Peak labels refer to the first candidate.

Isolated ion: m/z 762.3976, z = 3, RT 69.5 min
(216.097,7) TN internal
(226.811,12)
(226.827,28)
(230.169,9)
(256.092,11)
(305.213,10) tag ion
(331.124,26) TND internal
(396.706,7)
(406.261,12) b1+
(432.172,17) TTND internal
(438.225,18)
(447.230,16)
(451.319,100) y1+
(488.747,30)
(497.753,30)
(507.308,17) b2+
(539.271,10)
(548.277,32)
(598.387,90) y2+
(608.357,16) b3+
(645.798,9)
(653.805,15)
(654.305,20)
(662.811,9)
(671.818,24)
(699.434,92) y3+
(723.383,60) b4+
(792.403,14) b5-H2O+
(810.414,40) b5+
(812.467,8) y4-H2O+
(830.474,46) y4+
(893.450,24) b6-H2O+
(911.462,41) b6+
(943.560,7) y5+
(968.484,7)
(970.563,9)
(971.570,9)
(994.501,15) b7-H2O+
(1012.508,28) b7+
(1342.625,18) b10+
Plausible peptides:
1. (tmtpro)-TTTDSTTTNDLMTFK(tmtpro) [0.99]
Mods: a TMTpro tag on the N-terminus and a TMTpro tag on K15
Elemental formula: C85[13C]14H163N19[15N]4O35S
Theoretical neutral mass: 2284.1754 Da
Precursor error: -1.9 ppm
Residues the ladder does not order: T8-D10

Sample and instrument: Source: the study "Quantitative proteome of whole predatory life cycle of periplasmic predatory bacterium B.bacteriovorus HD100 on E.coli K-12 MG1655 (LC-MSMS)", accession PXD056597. The sample is from Bdellovibrio bacteriovorus HD100. The sample: strain: HD100 and K-12 MG1655; material: cell pellet; genotype: wild type; medium: Ca/HEPES buffer. The protein sample was treated with trypsin for digestion. MS/MS acquired on Orbitrap Fusion Lumos.